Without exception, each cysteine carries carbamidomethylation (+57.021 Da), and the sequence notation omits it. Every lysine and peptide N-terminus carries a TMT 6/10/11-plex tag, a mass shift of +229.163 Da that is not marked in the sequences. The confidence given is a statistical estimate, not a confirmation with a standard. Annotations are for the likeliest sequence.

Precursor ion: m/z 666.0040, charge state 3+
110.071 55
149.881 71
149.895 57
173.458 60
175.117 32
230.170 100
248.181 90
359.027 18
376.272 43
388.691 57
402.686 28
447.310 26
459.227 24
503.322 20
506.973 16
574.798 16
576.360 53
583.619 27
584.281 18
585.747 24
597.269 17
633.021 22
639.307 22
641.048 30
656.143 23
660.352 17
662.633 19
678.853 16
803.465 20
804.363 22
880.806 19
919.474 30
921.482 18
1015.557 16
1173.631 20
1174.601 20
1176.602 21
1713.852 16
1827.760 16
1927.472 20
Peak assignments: y1 +K 376.272, y2 +A 447.310, y3 +E 576.360, b4 804.363, b4++ 402.686, b5++ +L 459.227, b7++ +M[+15.9949]E 597.269, y7-CH4SO 1015.557, a3 639.307, imm H 110.071, whole tag 230.170
Hits:
1. YNCHLM[+15.9949]ENIEAK: 99%
Modified residues: oxidation on M6; Elemental formula: C80[13C]8H140N20[15N]2O26S2; Calculated mass: 1994.9960 Da; Error: -2.9 ppm; Backbone bonds with an ion: 6 of 11; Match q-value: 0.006; Observed mass: 1994.990 Da; Residues whose order the peaks leave open: Y1-H4, M6-E7, N8-I9

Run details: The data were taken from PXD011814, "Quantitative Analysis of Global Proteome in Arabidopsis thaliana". The sample under study is from Arabidopsis thaliana. The protein sample was treated with trypsin for digestion. Mass spectrometer Q Exactive, fragmentation HCD.